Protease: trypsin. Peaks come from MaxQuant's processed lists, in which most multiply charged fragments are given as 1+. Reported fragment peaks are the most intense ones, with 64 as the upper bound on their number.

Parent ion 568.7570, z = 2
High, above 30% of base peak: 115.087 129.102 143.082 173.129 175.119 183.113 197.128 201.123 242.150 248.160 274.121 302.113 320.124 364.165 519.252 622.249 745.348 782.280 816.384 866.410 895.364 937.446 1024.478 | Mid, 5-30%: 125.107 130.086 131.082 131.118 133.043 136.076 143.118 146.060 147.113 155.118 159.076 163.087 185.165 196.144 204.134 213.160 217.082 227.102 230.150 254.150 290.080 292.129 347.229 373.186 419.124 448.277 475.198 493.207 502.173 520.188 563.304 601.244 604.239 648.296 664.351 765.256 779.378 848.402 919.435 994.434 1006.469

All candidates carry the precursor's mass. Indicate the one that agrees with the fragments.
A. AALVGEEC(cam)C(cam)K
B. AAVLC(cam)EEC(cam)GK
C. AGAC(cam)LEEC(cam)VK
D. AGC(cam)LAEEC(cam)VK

Answer B: AAVLC(cam)EEC(cam)GK.

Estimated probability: 99%
Fragment ions: a2 = 115.09, y1-H2O = 129.10, y1-NH3 = 130.09, immonium C(cam) = 133.04, b2 = 143.08, y1 = 147.11, y2 = 204.13, b3 = 242.15, y3 = 364.17, int C(cam)EE = 419.12, y4-H2O = 475.20, y4 = 493.21, y5-H2O = 604.24, y5 = 622.25, y6-NH3 = 765.26, y6 = 782.28, y7 = 895.36, y8 = 994.43